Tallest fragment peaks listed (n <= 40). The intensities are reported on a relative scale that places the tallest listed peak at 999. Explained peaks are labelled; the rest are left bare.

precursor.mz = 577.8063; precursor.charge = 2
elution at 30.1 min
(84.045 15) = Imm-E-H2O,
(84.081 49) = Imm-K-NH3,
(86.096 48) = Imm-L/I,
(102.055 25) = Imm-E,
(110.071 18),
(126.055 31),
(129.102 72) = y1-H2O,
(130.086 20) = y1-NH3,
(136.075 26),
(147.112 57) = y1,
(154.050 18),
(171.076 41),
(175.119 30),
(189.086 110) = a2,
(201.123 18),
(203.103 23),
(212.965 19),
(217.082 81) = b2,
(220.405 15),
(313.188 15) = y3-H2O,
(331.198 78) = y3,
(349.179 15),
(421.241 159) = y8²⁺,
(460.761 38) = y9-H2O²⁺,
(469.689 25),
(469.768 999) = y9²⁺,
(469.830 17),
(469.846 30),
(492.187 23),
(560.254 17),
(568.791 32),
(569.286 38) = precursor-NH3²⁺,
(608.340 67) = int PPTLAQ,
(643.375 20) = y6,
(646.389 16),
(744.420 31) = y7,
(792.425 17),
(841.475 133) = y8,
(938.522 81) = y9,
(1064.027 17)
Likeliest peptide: SEPPTLAQPSK, very high
Bond coverage: 6 of 10
From protein: non-specific serine/threonine protein kinase (SLK, G3X696)
Location: 250-260
Observed mass: 1153.598 Da
Order not shown by the fragments: S1-E2, L6-Q8, P9-S10

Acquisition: organism=Bos taurus. Sample conditions: strain: German Holstein; material: kidney cortex and medulla; medium: total mixed ration, 15% crude protein. Digestion was done with trypsin. Note that the instrument was Q Exactive HF.